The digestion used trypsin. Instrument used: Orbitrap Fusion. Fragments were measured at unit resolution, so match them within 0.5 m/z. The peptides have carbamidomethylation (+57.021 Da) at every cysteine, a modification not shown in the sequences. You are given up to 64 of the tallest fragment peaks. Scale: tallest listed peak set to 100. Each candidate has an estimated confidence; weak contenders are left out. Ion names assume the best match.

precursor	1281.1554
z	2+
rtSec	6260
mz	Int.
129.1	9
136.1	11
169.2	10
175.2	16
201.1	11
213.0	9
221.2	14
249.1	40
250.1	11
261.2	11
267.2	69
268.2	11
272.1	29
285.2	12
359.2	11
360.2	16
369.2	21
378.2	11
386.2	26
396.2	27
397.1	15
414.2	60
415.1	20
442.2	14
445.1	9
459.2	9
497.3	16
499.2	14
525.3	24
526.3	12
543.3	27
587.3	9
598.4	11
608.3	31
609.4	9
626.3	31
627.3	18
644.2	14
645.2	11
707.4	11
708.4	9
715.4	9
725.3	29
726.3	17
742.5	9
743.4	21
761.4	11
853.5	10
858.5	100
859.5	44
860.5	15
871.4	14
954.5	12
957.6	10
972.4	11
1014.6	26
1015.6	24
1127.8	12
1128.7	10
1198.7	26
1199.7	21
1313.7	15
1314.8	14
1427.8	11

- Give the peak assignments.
  y1 175.2
y2 272.1
y4 499.2
y5 598.4
y6 761.4
y7 858.5
y8 957.6
y9 1014.6
y10 1127.8
y11 1198.7
y12 1313.7
b2 267.2
b3 414.2
b4 543.3
b5 644.2
b6 743.4
b7 871.4
b8 972.4
y3-NH3 369.2
b2-H2O 249.1
b3-H2O 396.2
b4-H2O 525.3
b5-H2O 626.3
b6-H2O 725.3
b7-H2O 853.5
b8-H2O 954.5
a6 715.4
y3 or a3 386.2
imm(Y) 136.1
b3 isotope 415.1
b6-H2O isotope 726.3
y7 isotope 859.5
y10 isotope 1128.7
y11 isotope 1199.7
y12 isotope 1314.8

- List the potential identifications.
  EHFETVQTYLDALGVPYVINPR
Reliability: near certain

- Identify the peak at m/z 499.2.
  The ion y4 gives the peak at m/z 499.2; it corresponds to the last 4 residues (INPR), charge 1+.

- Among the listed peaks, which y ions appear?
  y1, y2, y4, y5, y6, y7, y8, y9, y10, y11 and y12.

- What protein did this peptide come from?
  Histidine--tRNA ligase (hisS, A0QWK7), residues 238 to 259.

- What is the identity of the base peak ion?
  At m/z 858.5: y7, corresponding to the last 7 residues (PYVINPR), charge 1+.